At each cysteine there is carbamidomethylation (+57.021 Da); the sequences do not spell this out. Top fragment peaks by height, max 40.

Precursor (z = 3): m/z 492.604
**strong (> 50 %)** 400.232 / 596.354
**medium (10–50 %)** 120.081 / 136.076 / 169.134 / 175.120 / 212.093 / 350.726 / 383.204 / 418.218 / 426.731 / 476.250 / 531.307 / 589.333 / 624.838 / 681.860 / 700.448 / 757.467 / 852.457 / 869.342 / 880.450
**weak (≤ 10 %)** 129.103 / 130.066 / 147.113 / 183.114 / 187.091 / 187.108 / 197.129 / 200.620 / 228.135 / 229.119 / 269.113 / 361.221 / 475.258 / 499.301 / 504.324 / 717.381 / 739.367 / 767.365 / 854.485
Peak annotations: 175.12 y1 | 400.23 y3 | 200.62 y3^2 | 499.30 y4 | 596.35 y5 | 624.84 y9^2 | 681.86 y10^2 | 228.14 b2 | 531.31 b4 | 717.38 b5 | 880.45 b6 | 383.20 y3-NH3 | 852.46 a6 | 169.13 internal PV-CO | 197.13 internal PV | 120.08 imm. F | 136.08 imm. Y
Proposed sequence: LNFRWYPVPQR
Estimated confidence: 0.99
Chemical formula: C71H102N20O15; Matched intensity: 57%; Cleavages seen: 8 of 10; Observed mass: 1474.790 Da; Residues the ladder does not order: F3-R4, P9-Q10

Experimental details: The specimen is from Homo sapiens. Enzyme: trypsin. Fragmentation was done with HCD.